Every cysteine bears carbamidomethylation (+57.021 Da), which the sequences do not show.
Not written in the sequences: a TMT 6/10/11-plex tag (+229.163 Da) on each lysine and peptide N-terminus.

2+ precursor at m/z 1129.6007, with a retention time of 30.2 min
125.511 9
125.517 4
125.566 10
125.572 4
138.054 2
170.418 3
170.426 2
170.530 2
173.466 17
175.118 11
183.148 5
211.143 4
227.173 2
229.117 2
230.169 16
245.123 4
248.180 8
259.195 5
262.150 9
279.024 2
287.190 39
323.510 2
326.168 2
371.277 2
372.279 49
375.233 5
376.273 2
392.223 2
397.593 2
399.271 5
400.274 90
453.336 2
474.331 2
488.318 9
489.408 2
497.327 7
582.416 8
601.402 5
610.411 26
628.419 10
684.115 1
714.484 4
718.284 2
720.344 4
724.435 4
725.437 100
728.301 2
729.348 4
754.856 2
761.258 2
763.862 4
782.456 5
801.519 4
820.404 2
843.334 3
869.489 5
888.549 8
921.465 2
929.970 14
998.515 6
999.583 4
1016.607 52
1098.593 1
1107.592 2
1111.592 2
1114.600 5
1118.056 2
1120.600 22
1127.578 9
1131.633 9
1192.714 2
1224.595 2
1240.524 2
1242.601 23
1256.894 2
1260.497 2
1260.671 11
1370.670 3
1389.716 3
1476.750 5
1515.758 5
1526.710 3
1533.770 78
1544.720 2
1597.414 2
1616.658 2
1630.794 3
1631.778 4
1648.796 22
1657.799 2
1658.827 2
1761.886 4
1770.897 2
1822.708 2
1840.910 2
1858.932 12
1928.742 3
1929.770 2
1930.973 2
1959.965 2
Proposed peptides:
- GLPLN(+0.98)GSEEDQSSLLLISR [99%]
Backbone bonds with an ion: 18 of 18; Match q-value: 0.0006; From protein: Nuclease-like protein (CTHT_0061690, G0SFD8); Protein's organism: Chaetomium thermophilum; Neutral mass: 2257.187 Da; Order taken from the database: none
Identified fragments: 175.118 [y_1] | 262.150 [y_2] | 375.233 [y_3] | 488.318 [y_4] | 601.402 [y_5] | 714.484 [y_6] | 801.519 [y_7] | 888.549 [y_8] | 1016.607 [y_9] | 1131.633 [y_10] | 1260.671 [y_11] | 1389.716 [y_12] | 1476.750 [y_13] | 1533.770 [y_14] | 1648.796 [y_15] | 1761.886 [y_16] | 1858.932 [y_17] | 929.970 [y_17²⁺] | 287.190 [b_1] | 400.274 [b_2] | 497.327 [b_3] | 610.411 [b_4] | 725.437 [b_5] | 782.456 [b_6] | 869.489 [b_7] | 1127.578 [b_9] | 1242.601 [b_10] | 1370.670 [b_11] | 1544.720 [b_13] | 1657.799 [b_14] | 1770.897 [b_15] | 245.123 [y_2-NH3] | 999.583 [y_9-NH3] | 1114.600 [y_10-NH3] | 1515.758 [y_14-H2O] | 1630.794 [y_15-H2O] | 1631.778 [y_15-NH3] | 1840.910 [y_17-H2O] | 921.465 [y_17-NH3²⁺] | 1224.595 [b_10-H2O] | 1526.710 [b_13-H2O] | 259.195 [a_1] | 372.279 [a_2] | 582.416 [a_4] | 1120.600 [prec-H2O²⁺] | 183.148 [int. LP-CO] | 211.143 [int. LP] | 227.173 [int. LL] | 229.117 [int. LN(+0.98)] | 326.168 [int. PLN(+0.98)] | 230.169 [tag ion]

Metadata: Species sampled: Thermochaetoides thermophila. Experimental condition: strain: CGMCC 3.17990; material: mycelium; medium: CCM medium; time: 3 days growth; temperature: 30, 50 and 55 °C mixed in one TMT set; fraction: 11. The digest was prepared with trypsin. The mass spectrometer used was Q Exactive Plus, with HCD as the fragmentation method.